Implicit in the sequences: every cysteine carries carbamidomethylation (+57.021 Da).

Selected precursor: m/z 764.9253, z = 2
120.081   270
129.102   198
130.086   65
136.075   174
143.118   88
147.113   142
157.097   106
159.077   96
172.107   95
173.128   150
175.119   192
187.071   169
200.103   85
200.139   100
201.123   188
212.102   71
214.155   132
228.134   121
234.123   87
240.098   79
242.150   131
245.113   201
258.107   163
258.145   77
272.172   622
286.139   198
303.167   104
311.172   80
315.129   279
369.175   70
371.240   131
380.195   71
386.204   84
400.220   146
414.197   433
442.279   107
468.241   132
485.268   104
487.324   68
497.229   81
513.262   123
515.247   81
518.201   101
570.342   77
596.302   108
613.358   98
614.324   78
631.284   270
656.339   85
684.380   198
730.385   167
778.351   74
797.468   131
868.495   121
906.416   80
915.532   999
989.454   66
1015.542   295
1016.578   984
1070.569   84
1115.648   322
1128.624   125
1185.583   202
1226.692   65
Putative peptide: VGEQVTPSMLNLLK
Posterior probability: 99%
Modified residues: none | Elemental formula: C67H117N17O21S | Precursor error: +1.9 ppm
Interpreted peaks:
- 147.113: y1
- 487.324: y4
- 915.532: y8
- 1016.578: y9
- 1115.648: y10
- 157.097: b2
- 286.139: b3
- 414.197: b4
- 513.262: b5
- 130.086: y1-NH3
- 596.302: b6-H2O
- 129.102: a2
- 258.145: a3
- 386.204: a4
- 485.268: a5
- 315.129: internal GEQ
- 656.339: internal PSMLNL

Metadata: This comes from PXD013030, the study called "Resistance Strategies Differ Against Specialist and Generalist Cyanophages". Conditions of this sample: organism: Synechococcus; treatment: cyanophage infection. Cleaved with trypsin. Acquisition details: instrument Q Exactive, fragmentation HCD.